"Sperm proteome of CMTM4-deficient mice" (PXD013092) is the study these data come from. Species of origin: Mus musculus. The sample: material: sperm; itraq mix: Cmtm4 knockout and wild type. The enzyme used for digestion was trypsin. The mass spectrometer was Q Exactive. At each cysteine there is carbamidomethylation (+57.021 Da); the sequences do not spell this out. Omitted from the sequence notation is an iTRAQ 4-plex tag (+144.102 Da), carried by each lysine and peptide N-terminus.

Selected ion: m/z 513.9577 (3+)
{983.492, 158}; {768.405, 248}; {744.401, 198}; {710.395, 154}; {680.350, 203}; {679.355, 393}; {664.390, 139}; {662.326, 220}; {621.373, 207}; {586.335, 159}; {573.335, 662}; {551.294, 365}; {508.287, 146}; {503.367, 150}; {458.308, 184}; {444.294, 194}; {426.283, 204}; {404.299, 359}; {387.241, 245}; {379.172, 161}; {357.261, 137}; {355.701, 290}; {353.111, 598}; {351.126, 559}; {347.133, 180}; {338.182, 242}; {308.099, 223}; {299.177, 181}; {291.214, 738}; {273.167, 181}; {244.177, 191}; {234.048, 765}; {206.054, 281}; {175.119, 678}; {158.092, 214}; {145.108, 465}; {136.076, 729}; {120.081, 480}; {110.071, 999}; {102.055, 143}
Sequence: VISLSGEHS(+27.99)IIGR
ID confidence: 90%
Modified residues: formylation on S9 | Mass error: -1.7 ppm | Explained intensity: 37% | Bonds covered: 8 of 12 | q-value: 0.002 | Precursor neutral mass: 1538.851 Da | Residues whose order the peaks leave open: S5-E7, I10-G12
Peaks accounted for: y1 (175.119), y4 (458.308), y5 (573.335), y6 (710.395), y6^2 (355.701), y9 (983.492), b1 (244.177), b2 (357.261), b3 (444.294), y1-NH3 (158.092), b3-H2O (426.283), precursor-NH3^3 (508.287), E immonium (102.055), H immonium (110.071), cleaved tag (145.108)